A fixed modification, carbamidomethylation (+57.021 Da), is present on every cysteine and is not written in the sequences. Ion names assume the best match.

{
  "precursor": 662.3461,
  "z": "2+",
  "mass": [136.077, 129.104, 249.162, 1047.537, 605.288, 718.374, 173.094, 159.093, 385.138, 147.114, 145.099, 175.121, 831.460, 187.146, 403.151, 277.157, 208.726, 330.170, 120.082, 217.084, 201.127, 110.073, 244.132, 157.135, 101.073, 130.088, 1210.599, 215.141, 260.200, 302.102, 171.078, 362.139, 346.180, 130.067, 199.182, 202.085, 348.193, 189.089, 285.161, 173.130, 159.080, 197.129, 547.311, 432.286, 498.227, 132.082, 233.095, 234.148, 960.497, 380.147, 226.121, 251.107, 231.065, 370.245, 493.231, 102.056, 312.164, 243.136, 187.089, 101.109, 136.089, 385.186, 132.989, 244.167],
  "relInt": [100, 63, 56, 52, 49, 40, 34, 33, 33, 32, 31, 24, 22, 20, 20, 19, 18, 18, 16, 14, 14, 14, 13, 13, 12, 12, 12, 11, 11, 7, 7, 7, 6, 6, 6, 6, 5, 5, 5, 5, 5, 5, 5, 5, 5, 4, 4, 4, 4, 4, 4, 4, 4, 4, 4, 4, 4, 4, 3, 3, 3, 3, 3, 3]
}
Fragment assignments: 147.11 is y1 +K; 260.20 is y2 +L; 605.29 is y5 +N(+0.98)N(+0.98)D; 718.37 is y6 +I; 960.50 is y8 +NK; 1047.54 is y9 +S; 277.16 is b2 +YL; 129.10 is y1-H2O; 130.09 is y1-NH3; 346.18 is b3-H2O; 249.16 is a2; 101.11 is Imm-K; 136.08 is Imm-Y
Assignment: YLSNKIN(+0.98)N(+0.98)DLK, near certain
Modified residues: deamidation on N7 and deamidation on N8
Chemical formula: C58H94N14O21
Error: +4.4 ppm
Bonds covered: 6 of 10
Order taken from the database: Y1-L2, N4-K5, N7-D9

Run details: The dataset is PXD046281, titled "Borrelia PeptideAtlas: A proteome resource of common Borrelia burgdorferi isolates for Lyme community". The biological material was derived from Borreliella burgdorferi.